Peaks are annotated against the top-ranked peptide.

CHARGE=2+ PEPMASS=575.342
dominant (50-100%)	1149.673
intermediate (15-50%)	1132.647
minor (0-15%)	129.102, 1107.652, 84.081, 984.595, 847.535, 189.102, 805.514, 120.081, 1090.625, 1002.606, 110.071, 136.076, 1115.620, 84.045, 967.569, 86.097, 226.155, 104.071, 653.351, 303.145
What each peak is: 86.097 is imm L/I, 110.071 is imm H, 120.081 is imm F, 303.145 is y2, 653.351 is y5, 847.535 is b7, 967.569 is b8-NH3, 984.595 is b8, 1149.673 is precursor
Call: RAIRPPRHF - 90%
Calculated monoisotopic mass: 1148.6679 Da
Intensity explained: 63%
Bond coverage: 3 of 8
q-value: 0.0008
Taxon: Homo sapiens
Order taken from the database: R1-R4, P5-R7

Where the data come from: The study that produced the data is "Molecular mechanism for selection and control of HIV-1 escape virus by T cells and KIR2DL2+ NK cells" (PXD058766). The study's record names Homo sapiens and Human immunodeficiency virus 1. The study examines how HLA-C*12:02-restricted CD8+ T cells select an HIV-1 Pol escape mutant (PolV472A) and how KIR2DL2+ NK cells recognise cells infected with it. HLA class I immunopeptidomes were profiled from CD4.221-C*12:02 cells infected with wild-type NL4-3 or the PolV472A mutant virus, each sample split into odd and even HPLC fraction pools. Sample conditions: strain: CD4.221-C*12:02; material: B lymphoblastoid cells; treatment: HIV-1 NL4-3 PolV472A infection; genotype: virus Pol V472A mutant; time: 3 days post infection; extract: HLA class I peptides (W6/32 immunoprecipitation); fraction: odd fraction pool. Digestion protocol: none (no protease). Instrument for these spectra: Q Exactive HF.